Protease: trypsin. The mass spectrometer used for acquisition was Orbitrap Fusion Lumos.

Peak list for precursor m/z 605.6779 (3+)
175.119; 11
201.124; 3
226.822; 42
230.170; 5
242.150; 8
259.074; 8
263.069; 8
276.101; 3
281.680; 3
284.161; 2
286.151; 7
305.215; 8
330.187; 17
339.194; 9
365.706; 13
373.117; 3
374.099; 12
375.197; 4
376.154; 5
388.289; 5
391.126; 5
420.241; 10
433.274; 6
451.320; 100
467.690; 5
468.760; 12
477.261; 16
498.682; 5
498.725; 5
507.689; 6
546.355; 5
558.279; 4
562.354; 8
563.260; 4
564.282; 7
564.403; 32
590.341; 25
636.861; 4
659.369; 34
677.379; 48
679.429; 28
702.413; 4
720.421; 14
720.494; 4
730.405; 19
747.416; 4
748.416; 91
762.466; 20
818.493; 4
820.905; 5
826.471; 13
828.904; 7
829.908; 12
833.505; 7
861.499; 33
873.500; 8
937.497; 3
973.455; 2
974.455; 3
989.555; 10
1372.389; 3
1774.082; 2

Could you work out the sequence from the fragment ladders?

Precursor (3+) at m/z 605.6779: neutral mass 1814.012 Da.

The y-ion series, read from the C-terminus, with a start of 19.018 (water plus a proton):
y1 451.320: +432.302 = K(+304.21)
y2 564.403: +113.083 = L/I
y3 679.429: +115.026 = D
y4 826.471: +147.042 = M(+15.99)
MH+ exceeds the last y ion by 988.55, corresponding to a gap of unknown composition

b series read N-terminus first; origin at a proton (1.007):
b1 420.241: +419.234 = D with the terminal +304.21
b2 477.261: +57.020 = G
b3 590.341: +113.080 = L/I
b4 677.379: +87.038 = S
b5 748.416: +71.037 = A
b6 861.499: +113.083 = L/I
b7 989.555: +128.056 = Q

We match the spectrum to (+304.21)-DGISALQM(+15.99)DIK(+304.21), calculated mass 1814.010 Da. The steps do not tell L from I, so the letters chosen there are not shown by the ladders.

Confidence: 99%
Matched peaks: y1 at 451.320; b5 at 748.416; b4 at 677.379; b4-H2O at 659.369; b6 at 861.499; y2 at 564.403; y3 at 679.429; b3 at 590.341; y4-CH4SO at 762.466; b5-H2O at 730.405; b2 at 477.261; a5 at 720.421; y4 at 826.471; y5-H2O²⁺ at 468.760; b7 at 989.555; b1 at 420.241; a3 at 562.354; internal M(+15.99)D at 263.069; internal LQ at 242.150; intact tag at 305.215; a6 at 833.505; internal QM(+15.99)D at 391.126; internal M(+15.99)DI at 376.154; internal QM(+15.99) at 276.101; y5-NH3 at 937.497; internal IS at 201.124